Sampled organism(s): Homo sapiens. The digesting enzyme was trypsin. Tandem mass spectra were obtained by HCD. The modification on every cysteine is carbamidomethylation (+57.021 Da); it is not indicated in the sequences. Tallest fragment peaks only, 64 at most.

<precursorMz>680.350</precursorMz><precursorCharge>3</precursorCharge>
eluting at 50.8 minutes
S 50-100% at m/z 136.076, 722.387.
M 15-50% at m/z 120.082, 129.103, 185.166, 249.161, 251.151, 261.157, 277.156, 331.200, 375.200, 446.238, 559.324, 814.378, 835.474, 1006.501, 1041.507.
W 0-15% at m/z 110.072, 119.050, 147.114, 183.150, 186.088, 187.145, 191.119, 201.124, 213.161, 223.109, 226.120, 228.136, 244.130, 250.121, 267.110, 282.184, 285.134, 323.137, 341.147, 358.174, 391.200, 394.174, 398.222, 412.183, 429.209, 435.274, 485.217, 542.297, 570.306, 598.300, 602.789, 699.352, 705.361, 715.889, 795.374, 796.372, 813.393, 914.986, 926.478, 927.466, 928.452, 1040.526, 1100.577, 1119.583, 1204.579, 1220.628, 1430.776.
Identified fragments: 110.072 = Imm-H, 120.082 = Imm-F, 129.103 = y1-H2O+, 136.076 = Imm-Y, 147.114 = y1+, 186.088 = internal AN, 191.119 = a2+, 228.136 = internal LN, 244.130 = y2-NH3+, 249.161 = internal YL-CO, 251.151 = internal HL, 261.157 = y2+, 267.110 = internal EH, 277.156 = internal YL, 358.174 = y3-NH3+, 375.200 = y3+, 391.200 = internal LNY, 429.209 = y4-NH3+, 446.238 = y4+, 485.217 = b4+, 542.297 = y5-NH3+, 559.324 = y5+, 570.306 = a5+, 598.300 = b5+, 602.789 = b10++, 699.352 = b6+, 705.361 = y6-NH3+, 722.387 = y6+, 796.372 = b7-H2O+, 814.378 = b7+, 835.474 = y7+, 927.466 = b8+, 1041.507 = b9+, 1204.579 = b10+
Peptide: AFEHLTN[Deamidated]LNYLYLANNK
Match confidence: 0.75
Close rivals: AFEHLTNLN[Deamidated]YLYLANNK (0.20)
Source protein: Podocan (PODN, Q7Z5L7)
Species: Homo sapiens
Precursor neutral mass: 2038.028 Da